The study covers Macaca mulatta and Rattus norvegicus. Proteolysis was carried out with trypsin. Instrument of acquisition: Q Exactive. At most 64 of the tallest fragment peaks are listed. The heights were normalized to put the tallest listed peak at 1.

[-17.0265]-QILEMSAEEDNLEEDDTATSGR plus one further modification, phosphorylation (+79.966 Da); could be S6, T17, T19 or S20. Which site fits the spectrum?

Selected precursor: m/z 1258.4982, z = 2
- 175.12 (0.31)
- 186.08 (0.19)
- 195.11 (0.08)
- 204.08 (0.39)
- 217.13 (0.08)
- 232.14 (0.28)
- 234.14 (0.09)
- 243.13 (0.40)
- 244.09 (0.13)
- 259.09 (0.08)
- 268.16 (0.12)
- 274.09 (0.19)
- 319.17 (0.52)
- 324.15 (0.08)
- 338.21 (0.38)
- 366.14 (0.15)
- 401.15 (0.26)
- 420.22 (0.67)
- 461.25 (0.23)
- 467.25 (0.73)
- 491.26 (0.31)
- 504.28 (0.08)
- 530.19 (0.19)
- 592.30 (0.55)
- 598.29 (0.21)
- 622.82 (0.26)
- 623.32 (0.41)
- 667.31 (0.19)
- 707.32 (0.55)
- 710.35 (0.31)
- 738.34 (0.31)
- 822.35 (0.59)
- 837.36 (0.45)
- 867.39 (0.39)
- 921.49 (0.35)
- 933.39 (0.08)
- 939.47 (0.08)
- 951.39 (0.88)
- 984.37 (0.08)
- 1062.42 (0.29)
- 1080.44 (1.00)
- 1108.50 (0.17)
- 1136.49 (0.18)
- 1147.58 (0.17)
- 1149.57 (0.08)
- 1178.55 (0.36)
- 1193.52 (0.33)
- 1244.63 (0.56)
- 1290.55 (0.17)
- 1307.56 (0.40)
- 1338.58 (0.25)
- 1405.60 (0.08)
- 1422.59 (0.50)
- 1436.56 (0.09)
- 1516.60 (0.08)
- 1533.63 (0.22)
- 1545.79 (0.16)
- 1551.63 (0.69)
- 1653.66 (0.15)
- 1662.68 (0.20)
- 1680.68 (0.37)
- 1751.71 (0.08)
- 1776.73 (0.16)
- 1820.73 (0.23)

Putting the modification on S6 matches y9 at 951.39, y10 at 1080.44 and y14 at 1551.63; putting it on T17 does not. The signal assigned to y9 at 951.39, y10 at 1080.44 and y14 at 1551.63 is compatible with S6 and not with T19. Compatible with y9 at 951.39, y10 at 1080.44 and y14 at 1551.63: S6. Not compatible: S20. The residue carrying it is S6: [-17.0265]-QILEMS[+79.9663]AEEDNLEEDDTATSGR.

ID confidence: 90%
Identified fragments: 1080.44 y10, 951.39 y9, 467.25 b4, 1551.63 y14, 420.22 y4, 822.35 y8, 592.30 y6, 707.32 y7, 319.17 y3, 1422.59 y13, 1307.56 y12, 243.13 internal-LE, 867.39 b8-H3PO4, 338.21 b3, 1680.68 y15, 1193.52 y11, 175.12 y1, 738.34 b7-H3PO4, 491.26 y5, 1062.42 y10-H2O, 232.14 y2, 1338.58 b12-H3PO4, 1820.73 y17-H3PO4, 1533.63 y14-H2O, 598.29 b5, 1662.68 y15-H2O, 667.31 b6-H3PO4, 1290.55 y12-NH3, 1436.56 b12, 933.39 y9-H2O, 1751.71 y16, 259.09 internal-EE